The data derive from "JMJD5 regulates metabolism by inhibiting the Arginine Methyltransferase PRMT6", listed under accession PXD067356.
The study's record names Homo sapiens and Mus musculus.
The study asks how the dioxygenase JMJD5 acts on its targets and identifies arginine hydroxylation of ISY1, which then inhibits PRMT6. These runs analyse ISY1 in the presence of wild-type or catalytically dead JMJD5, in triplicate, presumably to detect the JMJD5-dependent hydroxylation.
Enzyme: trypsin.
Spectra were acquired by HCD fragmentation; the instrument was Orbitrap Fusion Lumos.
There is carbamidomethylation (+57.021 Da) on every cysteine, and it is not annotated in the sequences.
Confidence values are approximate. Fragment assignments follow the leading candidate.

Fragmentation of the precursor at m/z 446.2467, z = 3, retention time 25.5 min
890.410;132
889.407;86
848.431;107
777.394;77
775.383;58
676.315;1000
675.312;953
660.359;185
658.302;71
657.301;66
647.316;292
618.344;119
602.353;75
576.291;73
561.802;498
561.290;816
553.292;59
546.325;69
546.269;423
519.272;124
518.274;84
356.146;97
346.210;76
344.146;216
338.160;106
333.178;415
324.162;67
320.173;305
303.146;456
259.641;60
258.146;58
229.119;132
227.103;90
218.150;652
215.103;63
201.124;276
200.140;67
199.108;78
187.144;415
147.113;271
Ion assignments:
y(1)	147.11
a(2)	187.14
y(2)-NH3	258.15
y(3)	346.21
y(5)	546.33
y(10)-NH3²⁺	553.29
y(10)²⁺	561.80
y(11)²⁺	618.34
Peptide call: TLTRSMTSLAQK (prob. 90%)
Calculated mass: 1335.7180 Da; Bond coverage: 5 of 11; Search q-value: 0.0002; Stretches of unproven order: T3-T7, S8-L9, A10-Q11
Probably co-isolated: YRPEEVDIDAK, 3+, precursor 445.56. Ions: y(2) 218.15, b(2) 320.17, y(3) 333.18, b(4) 546.27, y(5) 561.29, y(6) 660.36, b(5) 675.31, b(7) 889.41